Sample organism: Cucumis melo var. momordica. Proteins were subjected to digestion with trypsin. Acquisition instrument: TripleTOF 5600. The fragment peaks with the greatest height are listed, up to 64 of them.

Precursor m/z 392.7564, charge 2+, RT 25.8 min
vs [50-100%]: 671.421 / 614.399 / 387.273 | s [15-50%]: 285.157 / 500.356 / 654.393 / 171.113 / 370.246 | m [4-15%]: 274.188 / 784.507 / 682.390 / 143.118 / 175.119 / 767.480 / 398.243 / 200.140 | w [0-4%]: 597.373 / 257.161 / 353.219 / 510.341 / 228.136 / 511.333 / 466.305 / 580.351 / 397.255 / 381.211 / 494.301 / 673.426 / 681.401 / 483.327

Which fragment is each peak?
143.118 is a2+, 171.113 is b2+, 175.119 is y1+, 200.140 is internal-NI-CO, 228.136 is internal-NI, 257.161 is a3+, 274.188 is y2+, 285.157 is b3+, 370.246 is y3-NH3+, 381.211 is b4-NH3+, 387.273 is y3+, 398.243 is b4+, 483.327 is y4-NH3+, 494.301 is b5-NH3+, 500.356 is y4+, 597.373 is y5-NH3+, 614.399 is y5+, 654.393 is y6-NH3+, 671.421 is y6+, 784.507 is p+

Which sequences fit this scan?
LGNIIVR (0.99)

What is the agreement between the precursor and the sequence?
m/z calculated: 392.7556. Resulting error: +2.0 ppm.

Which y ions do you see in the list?
y1, y2, y3, y4, y5 and y6.

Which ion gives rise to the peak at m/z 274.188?
The ion at m/z 274.188 is y2+, corresponding to the last 2 residues (VR), charge 1+.

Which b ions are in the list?
b2, b3 and b4.